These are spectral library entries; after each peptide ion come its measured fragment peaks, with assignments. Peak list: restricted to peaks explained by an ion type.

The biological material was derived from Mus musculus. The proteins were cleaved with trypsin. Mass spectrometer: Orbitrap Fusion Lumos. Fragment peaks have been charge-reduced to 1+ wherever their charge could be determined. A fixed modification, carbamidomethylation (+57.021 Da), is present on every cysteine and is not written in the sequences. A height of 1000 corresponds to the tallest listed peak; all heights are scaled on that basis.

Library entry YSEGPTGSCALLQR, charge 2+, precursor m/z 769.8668
1159.589   1000 y11, 904.467   801 y8, 1102.566   748 y10, 1005.516   417 y9, 847.447   378 y7, 551.789   349 y10(2+), 760.415   304 y6, 136.076   233 Y immonium, 416.262   222 y3, 1288.628   183 y12
303.178   173 y2, 223.108   159 a2, 529.347   151 y4, 233.092   147 b2-H2O, 175.119   133 y1, 600.385   133 y5, 362.136   122 b3-H2O, 251.103   116 b2, 542.783   86 y10-H2O(2+), 274.103   84 internal-SEG
571.294   70 y11-H2O(2+), 171.113   68 internal-PT-CO, 494.257   66 y9-H2O(2+), 1375.668   66 y13, 1270.619   65 y12-H2O, 199.107   64 internal-PT, 437.167   62 b4, 1141.576   60 y11-H2O, 155.081   51 internal-GP
Confidence: high, 99%